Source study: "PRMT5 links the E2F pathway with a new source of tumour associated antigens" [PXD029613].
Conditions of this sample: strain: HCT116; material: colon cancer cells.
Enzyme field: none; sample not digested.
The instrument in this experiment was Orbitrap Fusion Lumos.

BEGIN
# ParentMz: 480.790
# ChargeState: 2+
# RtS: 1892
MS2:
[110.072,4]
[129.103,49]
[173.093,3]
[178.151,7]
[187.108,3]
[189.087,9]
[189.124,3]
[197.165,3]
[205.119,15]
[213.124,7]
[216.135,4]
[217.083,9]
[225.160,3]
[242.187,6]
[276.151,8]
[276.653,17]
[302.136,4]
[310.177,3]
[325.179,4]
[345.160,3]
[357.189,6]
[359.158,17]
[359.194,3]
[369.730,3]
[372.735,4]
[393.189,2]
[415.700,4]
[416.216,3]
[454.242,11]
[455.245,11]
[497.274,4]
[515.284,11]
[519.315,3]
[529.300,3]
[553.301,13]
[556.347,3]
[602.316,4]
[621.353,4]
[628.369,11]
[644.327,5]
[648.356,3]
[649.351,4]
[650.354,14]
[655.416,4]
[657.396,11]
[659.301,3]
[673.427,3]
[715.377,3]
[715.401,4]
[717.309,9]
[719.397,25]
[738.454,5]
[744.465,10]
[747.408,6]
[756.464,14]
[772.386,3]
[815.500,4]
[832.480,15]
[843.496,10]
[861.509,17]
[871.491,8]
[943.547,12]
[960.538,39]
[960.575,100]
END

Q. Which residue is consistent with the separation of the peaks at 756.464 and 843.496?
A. Peak-to-peak difference 87.032; matches serine (S), residue mass 87.032.

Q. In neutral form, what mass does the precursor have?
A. The neutral mass is 959.565 Da, from (m/z − 1.00728) × 2.

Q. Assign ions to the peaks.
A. 187.108 is y2-H2O | 205.119 is y2 | 213.124 is b4-NH3^2+ | 225.160 is b2-NH3 | 242.187 is b2 | 369.730 is b7-H2O^2+ | 416.216 is internal AESK | 519.315 is y5 | 529.300 is b5 | 648.356 is y6 | 657.396 is b6 | 719.397 is y7 | 738.454 is b7-H2O | 756.464 is b7 | 815.500 is a8 | 832.480 is y8 | 843.496 is b8 | 960.575 is precursor

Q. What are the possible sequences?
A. KLAESKVSV (99%)
Probable co-eluting peptide: SEADKIKVA (2+, m/z 480.77): 189.124 is y2 | 217.083 is b2 | 644.327 is b6 | 673.427 is y6 | 744.465 is y7 | 871.491 is b8